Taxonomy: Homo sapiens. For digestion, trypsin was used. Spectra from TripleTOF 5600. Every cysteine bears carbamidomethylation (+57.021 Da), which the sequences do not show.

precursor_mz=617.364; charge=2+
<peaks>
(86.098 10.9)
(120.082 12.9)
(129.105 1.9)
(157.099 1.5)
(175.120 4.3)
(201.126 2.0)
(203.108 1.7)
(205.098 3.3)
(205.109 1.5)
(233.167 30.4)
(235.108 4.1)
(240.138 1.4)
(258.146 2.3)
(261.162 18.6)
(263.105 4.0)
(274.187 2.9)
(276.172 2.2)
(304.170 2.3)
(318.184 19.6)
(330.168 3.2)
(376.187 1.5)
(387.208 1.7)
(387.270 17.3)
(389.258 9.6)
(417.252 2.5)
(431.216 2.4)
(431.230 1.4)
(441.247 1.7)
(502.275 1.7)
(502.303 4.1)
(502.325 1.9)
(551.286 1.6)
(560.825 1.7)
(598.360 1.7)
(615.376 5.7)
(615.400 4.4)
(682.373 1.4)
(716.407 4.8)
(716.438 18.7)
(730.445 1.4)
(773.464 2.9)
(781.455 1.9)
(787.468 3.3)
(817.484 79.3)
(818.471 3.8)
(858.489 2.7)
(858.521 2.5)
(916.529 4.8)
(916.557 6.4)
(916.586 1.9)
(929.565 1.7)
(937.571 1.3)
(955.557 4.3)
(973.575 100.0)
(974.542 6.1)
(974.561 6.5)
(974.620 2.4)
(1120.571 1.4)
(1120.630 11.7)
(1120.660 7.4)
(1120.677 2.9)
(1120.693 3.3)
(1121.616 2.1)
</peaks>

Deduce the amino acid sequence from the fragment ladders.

The precursor ion at m/z 617.364 carries charge 2+, so its neutral mass is 1232.713 Da.

y series | from C-terminus | start H2O + H+ (19.018):
y1 175.120: +156.102 = R
y2 274.187: +99.067 = V
y3 387.270: +113.083 = L/I
y4 502.303: +115.033 = D
y5 615.376: +113.073 = L/I
y6 716.438: +101.062 = T
y7 817.484: +101.046 = T
y8 916.557: +99.073 = V
y9 973.575: +57.018 = G
y10 1120.630: +147.055 = F
Delta mass, final y ion to intact peptide (MH+): 113.09 = L/I

Reading the b ions from the N-terminus, with a proton (1.007) as the start:
b2 261.162: +260.155 = a gap that may be F + L/I (this step gives no order)
b3 318.184: +57.022 = G
b4 417.252: +99.068 = V

Sequence matched: IFGVTTLDIVR (theoretical mass 1232.713 Da). These steps cannot tell L from I.

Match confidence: 99%
Peak assignments: y1 +R (175.120), y2 +V (274.187), y3 +I (387.270), y4 +D (502.303), y5 +L (615.376), y6 +T (716.438), y7 +T (817.484), y8 +V (916.557), y9 +G (973.575), y10 +F (1120.630), y10 2+ (560.825), b2 +IF (261.162), b3 +G (318.184), b4 +V (417.252), y5-NH3 (598.360), y9-H2O (955.557), a2 (233.167), a4 (389.258), int GV (157.099), int VT (201.126), int FG (205.098), int GVT-H2O (240.138), int GVT (258.146), int FGV (304.170), int TLD (330.168), int TTLD (431.216), Imm-L/I (86.098), Imm-F (120.082)